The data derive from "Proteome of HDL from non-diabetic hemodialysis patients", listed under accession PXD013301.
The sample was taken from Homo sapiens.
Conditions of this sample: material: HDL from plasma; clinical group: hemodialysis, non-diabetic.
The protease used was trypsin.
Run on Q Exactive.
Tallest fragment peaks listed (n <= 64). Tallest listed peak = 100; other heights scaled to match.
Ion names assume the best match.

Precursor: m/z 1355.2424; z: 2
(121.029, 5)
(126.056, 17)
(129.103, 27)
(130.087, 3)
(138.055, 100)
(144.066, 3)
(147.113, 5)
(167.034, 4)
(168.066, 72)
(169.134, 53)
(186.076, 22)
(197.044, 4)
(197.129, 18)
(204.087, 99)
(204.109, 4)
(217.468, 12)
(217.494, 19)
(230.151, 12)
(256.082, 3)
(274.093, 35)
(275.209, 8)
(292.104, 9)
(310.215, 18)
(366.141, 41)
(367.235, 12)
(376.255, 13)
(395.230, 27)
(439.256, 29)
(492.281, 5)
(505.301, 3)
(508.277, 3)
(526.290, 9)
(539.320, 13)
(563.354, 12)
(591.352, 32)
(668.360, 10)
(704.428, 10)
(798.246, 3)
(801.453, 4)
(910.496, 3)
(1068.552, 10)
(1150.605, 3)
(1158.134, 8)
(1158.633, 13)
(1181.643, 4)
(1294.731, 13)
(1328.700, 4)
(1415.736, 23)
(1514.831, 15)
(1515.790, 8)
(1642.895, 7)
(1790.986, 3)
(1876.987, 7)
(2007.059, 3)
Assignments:
* 591.352 = b6
* 439.256 = int(PVLE)
* 395.230 = b4
* 129.103 = y1-H2O
* 1415.736 = y12
* 310.215 = int(LPV)
* 1514.831 = y13
* 376.255 = y3
* 1158.633 = b21-H2O++
* 1294.731 = b12
* 539.320 = y4
* 563.354 = a6
* 367.235 = a4
* 1068.552 = y9
* 704.428 = b7
* 668.360 = y5
* 526.290 = int(PVLES)
* 1158.134 = y20++
* 275.209 = y2
* 1876.987 = y16
* 1642.895 = y14
* 492.281 = b5
* 147.113 = y1
* 1328.700 = y11
* 1181.643 = y10
* 910.496 = y7
* 130.087 = y1-NH3
Proposed sequence: [-17.0265]-QGLLPVLESFKVSFLSALEEYTKK
Match confidence: firm
PTMs: cyclisation to pyroglutamate on the N-terminus; Monoisotopic mass: 2708.4677 Da; Precursor error: +1.0 ppm; Intensity explained: 38%